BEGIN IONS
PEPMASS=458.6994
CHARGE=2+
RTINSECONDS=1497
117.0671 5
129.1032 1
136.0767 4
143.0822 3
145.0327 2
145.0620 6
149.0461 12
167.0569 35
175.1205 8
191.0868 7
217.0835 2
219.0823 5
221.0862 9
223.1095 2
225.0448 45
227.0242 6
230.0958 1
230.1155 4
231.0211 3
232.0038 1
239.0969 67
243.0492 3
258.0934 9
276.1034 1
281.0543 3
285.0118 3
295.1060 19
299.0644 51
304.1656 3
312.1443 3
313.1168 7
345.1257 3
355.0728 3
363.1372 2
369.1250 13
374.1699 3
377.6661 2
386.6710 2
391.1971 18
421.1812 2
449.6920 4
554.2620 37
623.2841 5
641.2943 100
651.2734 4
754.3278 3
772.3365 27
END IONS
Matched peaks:
- 641.2943: y5
- 554.2620: y4
- 772.3365: y6
- 391.1971: y3
- 258.0934: b3-H2O
- 175.1205: y1
- 191.0868: SM-CO internal
- 145.0620: b2
- 117.0671: a2
- 623.2841: y5-H2O
- 219.0823: SM internal
- 449.6920: precursor-H2O 2+
- 136.0767: imm(Y)
- 304.1656: y2
- 374.1699: y3-NH3
- 754.3278: y6-H2O
- 312.1443: y5-H2O 2+
- 345.1257: b4-H2O
- 421.1812: y7-H2O 2+
- 377.6661: y6-H2O 2+
- 363.1372: b4
- 386.6710: y6 2+
- 217.0835: SE internal
- 276.1034: b3
Likeliest peptide: GSMSYSER - 99%
Elemental formula: C36H57N11O15S
From protein: Lymphoid-specific helicase (HELLS, Q9NRZ9)
Organism: Homo sapiens
Observed mass: 915.384 Da
Residues whose order the peaks leave open: G1-S2

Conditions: Organism(s): Homo sapiens. Fragmentation used: HCD.